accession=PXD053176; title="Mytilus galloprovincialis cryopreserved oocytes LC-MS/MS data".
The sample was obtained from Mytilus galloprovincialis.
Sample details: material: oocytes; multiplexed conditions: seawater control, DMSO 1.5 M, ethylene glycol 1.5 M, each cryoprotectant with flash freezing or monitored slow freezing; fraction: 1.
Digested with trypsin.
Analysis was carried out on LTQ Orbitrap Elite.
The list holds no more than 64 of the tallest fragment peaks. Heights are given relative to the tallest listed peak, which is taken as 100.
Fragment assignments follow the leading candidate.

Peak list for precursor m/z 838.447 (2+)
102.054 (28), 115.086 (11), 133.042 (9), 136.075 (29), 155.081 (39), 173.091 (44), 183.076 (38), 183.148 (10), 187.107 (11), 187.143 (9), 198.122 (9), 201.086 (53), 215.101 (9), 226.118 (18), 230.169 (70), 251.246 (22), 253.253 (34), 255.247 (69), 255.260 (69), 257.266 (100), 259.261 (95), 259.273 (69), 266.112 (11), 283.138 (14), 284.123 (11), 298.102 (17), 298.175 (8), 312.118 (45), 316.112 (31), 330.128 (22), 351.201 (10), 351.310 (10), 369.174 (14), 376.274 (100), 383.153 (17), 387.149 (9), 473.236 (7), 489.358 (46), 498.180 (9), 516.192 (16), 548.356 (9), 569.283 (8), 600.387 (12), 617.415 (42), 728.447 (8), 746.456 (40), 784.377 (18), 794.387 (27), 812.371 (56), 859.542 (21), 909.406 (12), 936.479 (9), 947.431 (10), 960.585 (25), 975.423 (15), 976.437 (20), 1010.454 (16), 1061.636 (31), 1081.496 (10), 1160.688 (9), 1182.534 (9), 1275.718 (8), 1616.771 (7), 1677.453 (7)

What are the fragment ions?
- a1, 102.054
- a2, 173.091
- b2-H2O, 183.076
- b2, 201.086
- whole tag, 230.169
- int(EAD-H2O), 298.102
- b3-H2O, 312.118
- int(EAD), 316.112
- b3, 330.128
- y1, 376.274
- b4-H2O, 383.153
- int(AEAD), 387.149
- y2, 489.358
- b5-H2O, 498.180
- b5, 516.192
- y3-NH3, 600.387
- y3, 617.415
- y4-H2O, 728.447
- y4, 746.456
- y5, 859.542
- y6, 960.585
- y7, 1061.636
- y9, 1275.718

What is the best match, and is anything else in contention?
- EAEADVTTLEQIK[+229.1629] [confident, 99%]

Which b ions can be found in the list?
b2, b3 and b5.

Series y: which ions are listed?
y1, y2, y3, y4, y5, y6, y7 and y9.